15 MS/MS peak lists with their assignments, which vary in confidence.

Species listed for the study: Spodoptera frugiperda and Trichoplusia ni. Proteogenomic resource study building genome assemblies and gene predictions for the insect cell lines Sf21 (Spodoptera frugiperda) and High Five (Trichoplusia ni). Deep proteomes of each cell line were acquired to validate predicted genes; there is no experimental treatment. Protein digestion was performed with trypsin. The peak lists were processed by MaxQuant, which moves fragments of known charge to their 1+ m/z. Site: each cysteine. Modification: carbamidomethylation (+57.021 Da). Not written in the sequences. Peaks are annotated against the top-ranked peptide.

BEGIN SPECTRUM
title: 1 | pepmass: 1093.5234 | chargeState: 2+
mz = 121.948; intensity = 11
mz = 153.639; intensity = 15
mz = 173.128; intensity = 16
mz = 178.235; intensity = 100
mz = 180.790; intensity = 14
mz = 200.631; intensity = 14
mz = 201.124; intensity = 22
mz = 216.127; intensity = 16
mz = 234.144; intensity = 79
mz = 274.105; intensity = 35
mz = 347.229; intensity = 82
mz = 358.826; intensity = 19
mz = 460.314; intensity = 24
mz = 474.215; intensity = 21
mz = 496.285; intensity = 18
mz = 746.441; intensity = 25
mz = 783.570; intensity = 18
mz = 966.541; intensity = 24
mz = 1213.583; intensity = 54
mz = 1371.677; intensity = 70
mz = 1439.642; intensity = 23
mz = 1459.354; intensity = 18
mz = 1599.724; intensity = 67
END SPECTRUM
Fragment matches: y2 (234.144), y3 (347.229), y4 (460.314), y7 (746.441), y9 (966.541), y11 (1213.583), y13 (1371.677), y16 (1599.724), b2 (201.124), b5 (474.215), a2 (173.128), int TGD (274.105)
Match: SLTGDLGGNGTCSGYTNAIISK (90%)

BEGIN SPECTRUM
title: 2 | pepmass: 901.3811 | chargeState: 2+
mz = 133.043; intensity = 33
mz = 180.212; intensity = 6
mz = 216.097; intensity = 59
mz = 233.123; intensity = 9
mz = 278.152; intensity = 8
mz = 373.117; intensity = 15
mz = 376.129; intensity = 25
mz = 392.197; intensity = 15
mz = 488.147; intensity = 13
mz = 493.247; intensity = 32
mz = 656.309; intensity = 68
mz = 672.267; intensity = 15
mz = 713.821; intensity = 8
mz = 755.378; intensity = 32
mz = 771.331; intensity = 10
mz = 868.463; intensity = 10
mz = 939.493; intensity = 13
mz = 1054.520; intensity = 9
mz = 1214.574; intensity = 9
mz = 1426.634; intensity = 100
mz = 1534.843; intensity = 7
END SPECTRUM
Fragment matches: y2 (278.152), y3 (392.197), y4 (493.247), y5 (656.309), y6 (755.378), y7 (868.463), y8 (939.493), y9 (1054.520), y10 (1214.574), y12 (1426.634), y12^2+ (713.821), b2 (216.097), b3 (376.129), int CPD (373.117), int PDCD (488.147), int PDCDAL (672.267), imm. C(cam) (133.043)
Match: TNCPDCDALVYTNMK (99%)

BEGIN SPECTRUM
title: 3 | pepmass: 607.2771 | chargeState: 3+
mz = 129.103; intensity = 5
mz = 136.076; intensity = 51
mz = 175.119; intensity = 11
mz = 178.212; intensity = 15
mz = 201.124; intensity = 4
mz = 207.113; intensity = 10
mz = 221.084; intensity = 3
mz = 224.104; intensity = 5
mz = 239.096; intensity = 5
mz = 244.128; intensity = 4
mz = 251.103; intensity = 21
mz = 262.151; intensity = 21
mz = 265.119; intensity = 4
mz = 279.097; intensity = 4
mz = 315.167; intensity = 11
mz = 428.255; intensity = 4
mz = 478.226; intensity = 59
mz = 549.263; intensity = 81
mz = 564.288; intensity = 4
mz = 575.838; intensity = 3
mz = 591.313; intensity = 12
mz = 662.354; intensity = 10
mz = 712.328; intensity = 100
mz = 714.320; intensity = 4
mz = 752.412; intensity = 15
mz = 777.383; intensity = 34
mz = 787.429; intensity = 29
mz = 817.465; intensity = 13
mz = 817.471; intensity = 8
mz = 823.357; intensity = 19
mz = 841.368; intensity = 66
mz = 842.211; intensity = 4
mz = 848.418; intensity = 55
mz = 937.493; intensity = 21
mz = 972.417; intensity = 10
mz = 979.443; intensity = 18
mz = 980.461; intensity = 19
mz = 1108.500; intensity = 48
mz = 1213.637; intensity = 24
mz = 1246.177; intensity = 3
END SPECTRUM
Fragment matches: y1 (175.119), y2 (262.151), y4 (478.226), y5 (549.263), y6 (712.328), y7 (841.368), y8 (972.417), b2 (244.128), b3 (315.167), b4 (428.255), b5 (591.313), b6 (662.354), b7 (777.383), b8 (848.418), b10 (1108.500), b15^2+ (823.357), imm. Y (136.076)
Match: KDALYADAMEYASESR (99%)

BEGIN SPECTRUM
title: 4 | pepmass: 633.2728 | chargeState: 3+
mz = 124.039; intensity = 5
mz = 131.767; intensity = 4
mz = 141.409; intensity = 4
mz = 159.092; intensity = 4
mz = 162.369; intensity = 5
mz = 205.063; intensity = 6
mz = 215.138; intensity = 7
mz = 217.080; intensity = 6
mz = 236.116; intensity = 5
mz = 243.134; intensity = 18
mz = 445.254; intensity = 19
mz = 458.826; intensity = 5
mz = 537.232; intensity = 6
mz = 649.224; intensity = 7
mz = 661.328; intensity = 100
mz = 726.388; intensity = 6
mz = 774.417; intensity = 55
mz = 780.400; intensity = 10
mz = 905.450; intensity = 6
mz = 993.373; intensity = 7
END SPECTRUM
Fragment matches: y4 (445.254), y6 (661.328), y7 (774.417), y8 (905.450), b2 (205.063), b5 (649.224), b8 (993.373), imm. W (159.092)
Match: GM[Oxidation]WEESEQMLSEAQAR (90%)

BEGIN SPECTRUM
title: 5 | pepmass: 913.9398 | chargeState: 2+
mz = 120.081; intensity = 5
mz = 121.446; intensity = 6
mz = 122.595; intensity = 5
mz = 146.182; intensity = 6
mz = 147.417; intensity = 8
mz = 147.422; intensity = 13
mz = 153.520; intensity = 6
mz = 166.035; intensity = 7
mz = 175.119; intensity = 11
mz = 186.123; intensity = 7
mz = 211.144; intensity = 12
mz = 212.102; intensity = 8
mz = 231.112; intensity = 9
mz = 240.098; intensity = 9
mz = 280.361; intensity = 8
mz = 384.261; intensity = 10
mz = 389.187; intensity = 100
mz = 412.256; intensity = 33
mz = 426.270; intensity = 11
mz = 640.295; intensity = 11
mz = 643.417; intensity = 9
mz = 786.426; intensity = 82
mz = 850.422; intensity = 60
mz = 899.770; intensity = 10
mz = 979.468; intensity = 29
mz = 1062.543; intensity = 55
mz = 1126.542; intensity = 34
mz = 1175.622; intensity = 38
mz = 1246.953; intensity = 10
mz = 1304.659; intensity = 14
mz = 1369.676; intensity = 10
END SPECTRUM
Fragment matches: y1 (175.119), y5 (640.295), y7 (850.422), y8 (979.468), y9 (1126.542), y7-64 (786.426), y9-64 (1062.543), y10-64 (1175.622), y11-64 (1304.659), imm. F (120.081)
Match: TTQQELFEPLGFNM[Oxidation]R (90%)

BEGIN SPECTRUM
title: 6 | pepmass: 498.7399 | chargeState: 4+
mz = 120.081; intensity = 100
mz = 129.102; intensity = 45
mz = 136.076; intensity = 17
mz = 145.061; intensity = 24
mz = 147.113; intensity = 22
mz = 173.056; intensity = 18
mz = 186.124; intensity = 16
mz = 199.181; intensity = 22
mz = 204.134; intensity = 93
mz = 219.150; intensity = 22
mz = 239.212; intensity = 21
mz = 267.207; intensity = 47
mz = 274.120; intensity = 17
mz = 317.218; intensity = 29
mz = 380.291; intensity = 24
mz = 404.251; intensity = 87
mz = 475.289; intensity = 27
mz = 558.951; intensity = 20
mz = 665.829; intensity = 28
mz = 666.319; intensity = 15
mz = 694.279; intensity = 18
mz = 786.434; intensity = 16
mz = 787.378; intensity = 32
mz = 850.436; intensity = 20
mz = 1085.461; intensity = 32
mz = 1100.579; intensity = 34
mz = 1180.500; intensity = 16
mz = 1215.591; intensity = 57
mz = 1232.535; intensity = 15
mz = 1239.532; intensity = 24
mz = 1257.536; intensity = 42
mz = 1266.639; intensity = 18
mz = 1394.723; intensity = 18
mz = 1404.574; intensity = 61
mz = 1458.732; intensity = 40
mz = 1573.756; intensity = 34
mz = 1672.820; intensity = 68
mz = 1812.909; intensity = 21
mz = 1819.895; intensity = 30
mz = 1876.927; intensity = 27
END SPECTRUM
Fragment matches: y1 (147.113), y2 (204.134), y3 (317.218), y4 (404.251), y5 (475.289), y8 (850.436), y10 (1100.579), y13 (1458.732), y14 (1573.756), y14^2+ (787.378), y15 (1672.820), y16 (1819.895), y17 (1876.927), b2 (173.056), b11 (1257.536), b12 (1404.574), y1-18 (129.102), y2-18 (186.124), y8-64 (786.434), y12-64 (1266.639), y13-64 (1394.723), y17-64 (1812.909), b11-18 (1239.532), b12-17^2+ (694.279), a2 (145.061), imm. F (120.081)
Match: DGFVDKDDLHDM[Oxidation]LASLGK (99%)

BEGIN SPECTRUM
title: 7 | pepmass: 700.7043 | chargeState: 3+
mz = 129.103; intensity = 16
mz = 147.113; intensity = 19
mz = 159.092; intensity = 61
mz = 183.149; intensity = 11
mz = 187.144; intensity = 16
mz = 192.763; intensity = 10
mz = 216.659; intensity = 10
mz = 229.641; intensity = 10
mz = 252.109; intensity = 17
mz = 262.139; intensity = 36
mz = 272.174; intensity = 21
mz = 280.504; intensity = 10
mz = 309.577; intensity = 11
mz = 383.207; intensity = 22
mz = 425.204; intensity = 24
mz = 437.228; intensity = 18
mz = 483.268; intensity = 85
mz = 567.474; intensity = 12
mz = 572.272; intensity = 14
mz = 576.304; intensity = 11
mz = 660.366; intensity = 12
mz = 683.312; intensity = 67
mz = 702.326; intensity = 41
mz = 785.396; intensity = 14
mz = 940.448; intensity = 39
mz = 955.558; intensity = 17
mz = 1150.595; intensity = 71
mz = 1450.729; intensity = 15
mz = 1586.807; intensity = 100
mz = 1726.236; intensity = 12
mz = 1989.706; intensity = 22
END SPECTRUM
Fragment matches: y2 (272.174), y4 (483.268), y8 (940.448), y10 (1150.595), y14 (1586.807), b6^2+ (383.207), y14-17^2+ (785.396), a2 (187.144), int HN (252.109), int WIH (437.228), imm. W (159.092)
Match: ITWIHNGKPIEQAEPNPR (90%)

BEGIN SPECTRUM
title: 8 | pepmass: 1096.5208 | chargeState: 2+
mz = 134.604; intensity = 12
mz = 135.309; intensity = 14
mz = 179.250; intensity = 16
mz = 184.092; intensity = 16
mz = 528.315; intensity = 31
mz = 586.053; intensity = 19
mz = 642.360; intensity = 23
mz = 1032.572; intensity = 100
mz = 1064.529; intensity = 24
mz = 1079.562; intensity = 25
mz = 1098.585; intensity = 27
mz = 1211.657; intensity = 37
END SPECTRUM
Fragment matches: y5 (528.315), y6 (642.360), y10 (1098.585), y11 (1211.657), parent-64^2+ (1064.529)
Match: M[Oxidation]SASEEDSKIDLLDNPANVK (60%)

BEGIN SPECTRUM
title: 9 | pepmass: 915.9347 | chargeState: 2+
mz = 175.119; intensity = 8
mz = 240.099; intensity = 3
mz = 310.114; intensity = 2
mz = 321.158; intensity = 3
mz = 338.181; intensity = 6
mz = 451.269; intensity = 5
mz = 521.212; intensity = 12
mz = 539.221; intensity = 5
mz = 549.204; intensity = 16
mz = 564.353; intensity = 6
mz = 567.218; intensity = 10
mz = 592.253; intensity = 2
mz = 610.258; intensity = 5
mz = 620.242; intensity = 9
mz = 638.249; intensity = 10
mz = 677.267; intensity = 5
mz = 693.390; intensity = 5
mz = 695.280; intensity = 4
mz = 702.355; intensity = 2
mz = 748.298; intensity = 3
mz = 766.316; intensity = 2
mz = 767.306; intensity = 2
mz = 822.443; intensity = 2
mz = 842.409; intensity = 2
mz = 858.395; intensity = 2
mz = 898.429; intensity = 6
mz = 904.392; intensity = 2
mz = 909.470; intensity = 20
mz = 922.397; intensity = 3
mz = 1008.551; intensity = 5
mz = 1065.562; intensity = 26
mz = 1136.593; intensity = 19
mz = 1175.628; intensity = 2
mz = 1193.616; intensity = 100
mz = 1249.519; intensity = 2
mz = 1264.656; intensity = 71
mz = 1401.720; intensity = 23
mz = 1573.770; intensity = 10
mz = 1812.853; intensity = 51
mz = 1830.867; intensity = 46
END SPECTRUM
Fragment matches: y1 (175.119), y2 (338.181), y3 (451.269), y4 (564.353), y5 (693.390), y6 (822.443), y7 (909.470), y8 (1008.551), y9 (1065.562), y10 (1136.593), y11 (1193.616), y12 (1264.656), y13 (1401.720), y15 (1573.770), b5 (567.218), b6 (638.249), b7 (695.280), b8 (766.316), b10 (922.397), y2-17 (321.158), y11-18 (1175.628), y16-18^2+ (842.409), b2-18 (240.099), b5-18 (549.204), b6-18 (620.242), b7-18 (677.267), b8-18 (748.298), b10-18 (904.392), b13-18 (1249.519), a5 (539.221), a6 (610.258), parent (1830.867), int GDH (310.114)
Match: EQGDHAGAGVSEEILYR (99%)

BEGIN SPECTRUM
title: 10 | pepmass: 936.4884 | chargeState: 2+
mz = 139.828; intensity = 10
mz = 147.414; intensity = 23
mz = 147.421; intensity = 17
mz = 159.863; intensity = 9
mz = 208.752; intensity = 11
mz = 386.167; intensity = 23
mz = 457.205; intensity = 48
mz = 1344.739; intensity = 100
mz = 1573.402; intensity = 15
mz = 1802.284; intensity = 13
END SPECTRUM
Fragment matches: y13 (1344.739), b4 (386.167), b5 (457.205)
Match: [Acetyl]-SAANAAPITATDSLSQALK (60%)

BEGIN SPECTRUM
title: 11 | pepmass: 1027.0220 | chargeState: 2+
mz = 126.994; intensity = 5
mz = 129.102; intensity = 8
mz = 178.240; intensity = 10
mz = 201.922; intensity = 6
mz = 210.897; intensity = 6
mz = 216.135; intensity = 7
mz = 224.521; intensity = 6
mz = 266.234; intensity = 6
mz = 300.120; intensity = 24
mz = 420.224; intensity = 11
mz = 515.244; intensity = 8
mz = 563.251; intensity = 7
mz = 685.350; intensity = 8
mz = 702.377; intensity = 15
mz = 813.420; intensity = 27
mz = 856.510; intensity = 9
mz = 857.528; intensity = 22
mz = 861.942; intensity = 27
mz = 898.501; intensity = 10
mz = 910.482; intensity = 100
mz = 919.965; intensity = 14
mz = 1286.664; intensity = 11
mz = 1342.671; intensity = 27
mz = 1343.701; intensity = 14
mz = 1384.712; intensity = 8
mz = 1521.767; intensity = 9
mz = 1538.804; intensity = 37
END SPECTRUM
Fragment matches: y3 (420.224), y5 (685.350), y11 (1342.671), y13 (1538.804), b2 (216.135), b5 (515.244), y1-18 (129.102), y13-17 (1521.767), y15-18^2+ (861.942), int PSD (300.120)
Match: SKPSDPVTLESVQQHWSK (90%)

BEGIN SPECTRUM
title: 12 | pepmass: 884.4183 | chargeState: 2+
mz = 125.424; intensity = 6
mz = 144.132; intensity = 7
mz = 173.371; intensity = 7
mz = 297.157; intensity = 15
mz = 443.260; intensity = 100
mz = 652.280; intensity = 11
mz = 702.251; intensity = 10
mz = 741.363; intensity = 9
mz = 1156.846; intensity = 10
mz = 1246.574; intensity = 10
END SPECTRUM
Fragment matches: y4 (443.260), b6 (652.280), int PAQ (297.157)
Match: SSNPHEWDSALTPAQK (60%)

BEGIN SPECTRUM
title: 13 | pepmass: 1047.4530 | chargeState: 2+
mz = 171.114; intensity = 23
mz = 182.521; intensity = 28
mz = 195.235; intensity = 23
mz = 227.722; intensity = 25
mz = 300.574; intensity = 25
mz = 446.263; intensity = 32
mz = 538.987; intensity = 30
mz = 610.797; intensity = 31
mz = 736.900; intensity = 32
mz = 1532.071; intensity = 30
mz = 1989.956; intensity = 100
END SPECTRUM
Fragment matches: y4 (446.263), b2 (171.114)
Match: AVEASTETDDEQENEPTTK (60%)

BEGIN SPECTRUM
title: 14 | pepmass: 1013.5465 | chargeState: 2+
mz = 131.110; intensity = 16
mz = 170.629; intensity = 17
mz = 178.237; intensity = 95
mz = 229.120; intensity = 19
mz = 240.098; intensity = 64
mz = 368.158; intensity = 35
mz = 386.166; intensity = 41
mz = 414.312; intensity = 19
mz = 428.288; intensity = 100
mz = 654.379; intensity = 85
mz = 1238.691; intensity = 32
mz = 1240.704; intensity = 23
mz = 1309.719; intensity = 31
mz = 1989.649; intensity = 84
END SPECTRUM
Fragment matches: y4 (428.288), y6 (654.379), y12 (1238.691), y13 (1309.719), b3 (386.166), b2-18 (240.098), b3-18 (368.158)
Match: EQQIFAAGLDVVTPEPIAK (90%)

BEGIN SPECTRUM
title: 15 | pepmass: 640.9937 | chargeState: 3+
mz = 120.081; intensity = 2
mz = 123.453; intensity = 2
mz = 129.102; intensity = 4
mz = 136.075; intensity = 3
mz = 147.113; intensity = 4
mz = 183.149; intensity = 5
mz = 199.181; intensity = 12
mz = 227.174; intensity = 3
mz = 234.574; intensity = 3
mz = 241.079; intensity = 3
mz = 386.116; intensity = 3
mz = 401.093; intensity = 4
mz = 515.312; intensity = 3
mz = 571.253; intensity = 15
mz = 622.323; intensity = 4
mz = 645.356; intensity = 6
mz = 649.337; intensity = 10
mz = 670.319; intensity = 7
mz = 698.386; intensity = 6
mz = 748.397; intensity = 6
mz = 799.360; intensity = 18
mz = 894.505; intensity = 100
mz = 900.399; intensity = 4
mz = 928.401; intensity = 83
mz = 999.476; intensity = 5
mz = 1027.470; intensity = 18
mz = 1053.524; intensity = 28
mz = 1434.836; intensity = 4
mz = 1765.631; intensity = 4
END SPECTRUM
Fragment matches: y1 (147.113), y6 (698.386), y8 (894.505), b5 (571.253), b6 (670.319), b7 (799.360), b8 (928.401), b9 (1027.470), y1-18 (129.102), a9 (999.476)
Match: DRSPDVEEVPVDSHLVK (90%)